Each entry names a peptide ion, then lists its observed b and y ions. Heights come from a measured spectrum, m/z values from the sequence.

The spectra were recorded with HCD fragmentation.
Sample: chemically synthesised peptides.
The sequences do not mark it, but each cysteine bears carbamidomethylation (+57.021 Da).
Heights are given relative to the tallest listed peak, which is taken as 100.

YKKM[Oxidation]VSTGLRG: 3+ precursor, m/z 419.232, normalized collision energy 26
252.150 <13%> y5++
333.686 <13%> b5++
345.201 <7%> y7++
377.202 <20%> b6++
402.246 <67%> y4
427.726 <7%> b7++
482.766 <60%> y9++
503.294 <100%> y5
546.813 <67%> y10++
590.326 <60%> y6
689.394 <7%> y7

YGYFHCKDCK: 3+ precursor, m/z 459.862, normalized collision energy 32
147.113 <14%> y1
221.092 <27%> b2
307.143 <94%> y2
355.652 <4%> y5++
384.155 <4%> b3
422.170 <19%> y3
424.181 <52%> y6++
497.715 <45%> y7++
536.221 <2%> b8++
550.265 <13%> y4
579.247 <20%> y8++
607.758 <100%> y9++
710.296 <46%> y5
847.355 <34%> y6
994.423 <11%> y7

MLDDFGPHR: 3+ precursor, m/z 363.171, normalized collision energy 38
156.593 <3%> y2++
175.119 <73%> y1
205.119 <18%> y3++
233.630 <14%> y4++
245.132 <3%> b2
307.164 <7%> y5++
312.178 <30%> y2
409.231 <49%> y3
466.252 <100%> y4
613.320 <61%> y5
728.347 <22%> y6
843.374 <27%> y7

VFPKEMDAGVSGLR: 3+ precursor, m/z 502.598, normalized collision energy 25
175.119 <2%> y1
216.632 <2%> y4++
247.144 <15%> b2
266.166 <2%> y5++
345.224 <5%> y3
432.257 <32%> y4
531.325 <5%> y5
581.798 <5%> y11++
588.346 <10%> y6
630.324 <100%> y12++
659.383 <5%> y7
703.858 <6%> y13++
774.410 <2%> y8
847.402 <2%> b7
905.451 <2%> y9
975.460 <7%> b9
1034.494 <7%> y10

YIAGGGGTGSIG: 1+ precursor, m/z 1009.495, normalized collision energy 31
189.123 <25%> y2
276.155 <15%> y3
277.155 <100%> b2
333.177 <21%> y4
348.192 <37%> b3
405.213 <23%> b4
434.225 <58%> y5
462.235 <27%> b5
519.256 <29%> b6
548.267 <81%> y7
576.278 <48%> b7
605.289 <33%> y8
662.310 <65%> y9
677.325 <56%> b8
733.348 <87%> y10
734.347 <37%> b9
821.379 <75%> b10
934.463 <12%> b11

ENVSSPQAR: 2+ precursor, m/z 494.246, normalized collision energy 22
175.119 <3%> y1
244.093 <38%> b2
246.156 <4%> y2
279.653 <2%> y5++
323.169 <3%> y6++
343.161 <18%> b3
372.704 <8%> y7++
374.215 <2%> y3
429.725 <4%> y8++
430.193 <4%> b4
471.267 <70%> y4
558.299 <49%> y5
645.331 <100%> y6
744.400 <27%> y7

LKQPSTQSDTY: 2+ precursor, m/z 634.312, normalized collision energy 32
182.081 <97%> y1
242.186 <71%> b2
283.129 <71%> y2
370.245 <100%> b3
392.222 <2%> b7++
467.298 <3%> b4
485.188 <2%> y4
493.251 <4%> b9++
543.775 <6%> b10++
554.330 <7%> b5
613.246 <5%> y5
655.377 <13%> b6
714.294 <4%> y6
783.436 <12%> b7
870.468 <9%> b8
898.379 <28%> y8
985.495 <35%> b9
1026.438 <5%> y9
1086.543 <14%> b10
1154.532 <7%> y10

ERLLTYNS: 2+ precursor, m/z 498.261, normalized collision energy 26
106.050 <16%> y1
220.093 <33%> y2
286.151 <6%> b2
307.187 <3%> b5++
383.156 <5%> y3
388.719 <1%> b6++
399.235 <4%> b3
445.740 <5%> b7++
484.204 <2%> y4
512.319 <43%> b4
613.367 <74%> b5
776.430 <100%> b6
890.473 <32%> b7

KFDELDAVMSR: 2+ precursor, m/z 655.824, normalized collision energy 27
175.119 <8%> y1
262.151 <6%> y2
276.171 <21%> b2
391.198 <23%> b3
393.191 <15%> y3
492.260 <12%> y4
520.240 <8%> b4
563.297 <54%> y5
591.777 <2%> y10++
633.324 <14%> b5
678.324 <55%> y6
748.351 <19%> b6
791.408 <40%> y7
819.388 <4%> b7
918.457 <8%> b8
920.451 <38%> y8
1035.478 <98%> y9
1049.497 <4%> b9
1136.529 <2%> b10
1182.546 <100%> y10

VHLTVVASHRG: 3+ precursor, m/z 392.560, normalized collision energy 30
185.103 <5%> y3++
228.619 <12%> y4++
232.140 <5%> y2
237.135 <33%> b2
264.138 <13%> y5++
313.672 <6%> y6++
350.219 <15%> b3
363.206 <2%> y7++
369.199 <17%> y3
413.730 <3%> y8++
451.266 <30%> b4
456.231 <60%> y4
470.272 <3%> y9++
527.268 <100%> y5
538.802 <3%> y10++
550.335 <28%> b5
626.337 <28%> y6
649.403 <6%> b6
725.405 <7%> y7
826.453 <7%> y8

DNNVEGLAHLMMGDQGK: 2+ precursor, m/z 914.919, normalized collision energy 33
147.113 <27%> y1
204.134 <29%> y2
230.077 <100%> b2
332.193 <30%> y3
344.120 <94%> b3
443.188 <35%> b4
447.220 <14%> y4
504.241 <43%> y5
508.736 <4%> y9++
544.255 <5%> y10++
629.308 <13%> y12++
635.282 <50%> y6
693.829 <6%> y13++
742.337 <5%> b7
743.363 <11%> y14++
766.322 <54%> y7
813.356 <5%> b15++
879.406 <53%> y8
950.433 <24%> b9
1016.465 <47%> y9
1063.517 <15%> b10
1087.502 <37%> y10
1194.557 <6%> b11
1200.586 <11%> y11
1257.608 <38%> y12
1386.650 <33%> y13
1497.646 <5%> b14

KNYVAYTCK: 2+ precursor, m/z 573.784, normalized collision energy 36
147.113 <25%> y1
243.145 <18%> b2
307.143 <100%> y2
406.208 <12%> b3
408.191 <82%> y3
505.277 <7%> b4
571.254 <49%> y4
576.314 <13%> b5
642.292 <81%> y5
739.377 <7%> b6
741.360 <43%> y6
840.425 <3%> b7
904.423 <45%> y7
1000.456 <4%> b8
1018.466 <36%> y8

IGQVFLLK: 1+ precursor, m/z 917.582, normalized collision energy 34
147.113 <15%> y1
171.113 <5%> b2
260.197 <25%> y2
299.171 <100%> b3
373.281 <39%> y3
398.240 <36%> b4
520.349 <64%> y4
545.308 <75%> b5
619.418 <20%> y5
658.392 <57%> b6
747.476 <5%> y6
771.476 <12%> b7
804.498 <11%> y7